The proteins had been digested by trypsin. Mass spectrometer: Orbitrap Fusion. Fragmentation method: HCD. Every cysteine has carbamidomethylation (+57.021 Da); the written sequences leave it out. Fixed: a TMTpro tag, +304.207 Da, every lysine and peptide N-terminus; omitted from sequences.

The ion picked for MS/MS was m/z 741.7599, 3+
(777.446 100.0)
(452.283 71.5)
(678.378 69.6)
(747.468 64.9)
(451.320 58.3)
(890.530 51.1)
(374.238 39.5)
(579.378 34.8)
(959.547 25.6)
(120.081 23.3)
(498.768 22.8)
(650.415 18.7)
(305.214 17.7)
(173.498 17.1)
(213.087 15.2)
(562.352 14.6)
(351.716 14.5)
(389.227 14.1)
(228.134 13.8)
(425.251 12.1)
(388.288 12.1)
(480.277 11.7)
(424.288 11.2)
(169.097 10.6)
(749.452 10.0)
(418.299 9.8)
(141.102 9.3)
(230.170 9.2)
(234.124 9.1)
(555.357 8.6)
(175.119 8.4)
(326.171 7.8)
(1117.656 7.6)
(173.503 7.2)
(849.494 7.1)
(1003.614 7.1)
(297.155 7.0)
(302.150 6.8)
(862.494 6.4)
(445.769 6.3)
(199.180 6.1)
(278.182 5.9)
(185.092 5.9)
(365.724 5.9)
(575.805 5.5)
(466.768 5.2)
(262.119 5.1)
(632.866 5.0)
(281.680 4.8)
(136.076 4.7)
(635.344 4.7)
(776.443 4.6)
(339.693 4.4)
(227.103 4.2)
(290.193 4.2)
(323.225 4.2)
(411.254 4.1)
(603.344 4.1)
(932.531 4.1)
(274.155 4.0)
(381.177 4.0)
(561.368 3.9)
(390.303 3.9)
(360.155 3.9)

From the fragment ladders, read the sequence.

With a charge of 3+, the precursor at m/z 741.7599 amounts to 2222.258 Da as a neutral molecule.

Series: y; read from: C-terminus; start: water plus a proton (19.018):
y1 451.320: +432.302 = K(+304.21)
y2 579.378: +128.058 = Q
y3 650.415: +71.037 = A
y4 747.468: +97.053 = P
y5 862.494: +115.026 = D
y6 959.547: +97.053 = P
Last y ion to MH+: 1263.72 = a gap of unknown composition

b ladder, read from the N-terminal end, beginning with a proton (1.007):
b1 452.283: +451.276 = F with the terminal +304.21
b3 678.378: +226.095 = a gap that may be E + P (this step gives no order)
b4 777.446: +99.068 = V
b5 890.530: +113.084 = L/I
b6 1003.614: +113.084 = L/I
b7 1117.656: +114.042 = N

The complement of y 959.547 lies 147.07 from b 1117.656: F

Partial sequence: F{226.095}VLLNFPDPAQK. Any L could be I.

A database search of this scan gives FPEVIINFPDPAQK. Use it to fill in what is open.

Gap 226.095 -> PE (226.095)
The whole peptide comes to 2222.260 Da, against 2222.258 measured.

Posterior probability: 99%
Explained peaks: 777.446 = b4 | 452.283 = b1 | 678.378 = b3 | 747.468 = y4 | 451.320 = y1 | 890.530 = b5 | 374.238 = y4^2 | 579.378 = y2 | 959.547 = y6 | 120.081 = Imm-F | 650.415 = y3 | 305.214 = cleaved tag | 213.087 = internal PD | 562.352 = y2-NH3 | 228.134 = internal IN | 480.277 = y6^2 | 424.288 = a1 | 169.097 = internal PA | 749.452 = a4 | 141.102 = internal PA-CO | 234.124 = internal NF-CO | 326.171 = internal PEV | 1117.656 = b7 | 1003.614 = b6 | 297.155 = internal PAQ | 862.494 = y5 | 185.092 = internal PD-CO | 365.724 = y4-NH3^2 | 262.119 = internal NF | 281.680 = y2-NH3^2 | 227.103 = internal PE | 290.193 = y2^2 | 381.177 = internal PDPA | 561.368 = y2-H2O | 360.155 = internal FPD